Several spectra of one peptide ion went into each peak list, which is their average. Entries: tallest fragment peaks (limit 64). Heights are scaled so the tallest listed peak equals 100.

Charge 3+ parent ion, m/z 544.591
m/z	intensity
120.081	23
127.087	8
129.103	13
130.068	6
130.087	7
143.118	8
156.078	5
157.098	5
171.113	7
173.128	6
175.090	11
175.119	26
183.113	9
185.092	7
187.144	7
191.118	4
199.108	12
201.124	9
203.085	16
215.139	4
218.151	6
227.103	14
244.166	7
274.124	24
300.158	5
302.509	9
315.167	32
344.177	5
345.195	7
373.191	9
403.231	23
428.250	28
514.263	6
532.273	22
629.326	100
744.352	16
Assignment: MAAVEGDTLDPEVER
Match confidence: confident
Also possible: -
Elemental formula: C67H110N18O27S
Theoretical neutral mass: 1630.7509 Da
Source protein: L-fucose mutarotase (fucU, P0AEN8)
Position in protein: 73-87
Order taken from the database: M1-A2, E5-L9, V13-E14
Interpreted peaks: 175.12 (y1), 403.23 (y3), 532.27 (y4), 629.33 (y5), 315.17 (y5^2), 744.35 (y6), 203.09 (b2), 274.12 (b3), 373.19 (b4), 514.26 (y4-H2O), 175.09 (a2), 345.20 (a4), 143.12 (internal-AV-CO), 171.11 (internal-AV), 187.14 (internal-TL-CO), 199.11 (internal-PE-CO), 215.14 (internal-TL), 227.10 (internal-PE), 300.16 (internal-AVE)

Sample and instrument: The material is from Escherichia coli. Tandem mass spectra were obtained by HCD.